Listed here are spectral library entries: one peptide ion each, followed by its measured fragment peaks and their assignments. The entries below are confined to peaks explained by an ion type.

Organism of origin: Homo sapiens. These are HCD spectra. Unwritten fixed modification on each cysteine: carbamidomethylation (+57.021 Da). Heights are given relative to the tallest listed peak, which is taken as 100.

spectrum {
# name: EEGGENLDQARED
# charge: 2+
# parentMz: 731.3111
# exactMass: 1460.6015
         M/Z    rel. int.          Ion
--------------------------------------
     101.071           20       imm(Q)
     102.055           33           a1
     115.050            9       int GG
     134.045            9           y1
     187.071           23       int EG
     226.081            8   int EN-H2O
     231.097           84           a2
     241.081           55       b2-H2O
     244.092           42       int EN
     245.075           17       y2-H2O
     259.092           20           b2
     298.103           31       b3-H2O
     301.113            8      int GEN
     355.123           18       b4-H2O
     358.134            8     int GGEN
     419.188           25           y3
     484.165            8       b5-H2O
     490.224           42           y4
     601.255           24       y5-NH3
     618.282           68           y5
     711.292           10       b7-H2O
     715.295            8       y6-H2O
     733.308          100           y6
     846.394           42           y7
     943.414           12       y8-NH3
     960.435           50           y8
    1089.487           12           y9
    1146.492           12          y10
    1203.518           43          y11
}
Estimated probability: 99%

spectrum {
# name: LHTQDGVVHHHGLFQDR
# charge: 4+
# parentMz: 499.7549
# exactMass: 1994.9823
         M/Z    rel. int.          Ion
--------------------------------------
     110.073           95       imm(H)
     120.082           23       imm(F)
     175.121           47           y1
     223.157           22           a2
     230.114           14       int TQ
     237.136           13       int VH
     251.153           88           b2
     275.127           38       int HH
     374.196           13      int VHH
     415.883           17        y10^3
     416.218           20      y10^3+i
     418.207           45           y3
     436.726           38         y7^2
     440.227           19        b12^3
     467.914           21        y12^3
     471.488           20        y16^4
     471.737           32      y16^4+i
     495.255           20 parent-H2O^4
     495.505           34 parent-NH3^4
     505.255           58         y8^2
     506.252           17        y13^3
     565.278          100           y4
     573.787           59         y9^2
     582.625           18        y15^3
     595.290           14           b5
     623.319           45        y10^2
     628.315           13        y16^3
     650.827           13    b12-H2O^2
     652.312           37           b6
     678.368           23           y5
     701.367           33        y12^2
     733.367           19       b7-H2O
     735.384           67           y6
     751.381           28           b7
     758.881           46        y13^2
     872.446           67           y7
    1009.504           34           y8
}
Estimated probability: 99%

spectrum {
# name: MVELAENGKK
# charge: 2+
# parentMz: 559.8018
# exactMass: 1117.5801
         M/Z    rel. int.          Ion
--------------------------------------
     129.103            9       y1-H2O
     130.087            2       y1-NH3
     147.113            7           y1
     186.126            1       int GK
     201.089            2       int AE
     201.125            2    int VE-CO
     203.122          100           a2
     215.140            2    int EL-CO
     229.119            5       int VE
     231.118           41           b2
     243.136            2       int EL
     300.166            1      int NGK
     332.230            2           y3
     342.207            2      int VEL
     360.161           21           b3
     372.154            2     int AENG
     435.741           10     y8-H2O^2
     444.746            7         y8^2
     446.276           10           y4
     473.240            2           b4
     494.282           11         y9^2
     557.312            2       y5-H2O
     575.320           11           y5
     646.356           32           y6
     759.441           29           y7
     870.473           11       y8-H2O
     888.482           92           y8
     987.547           10           y9
}
Estimated probability: 99%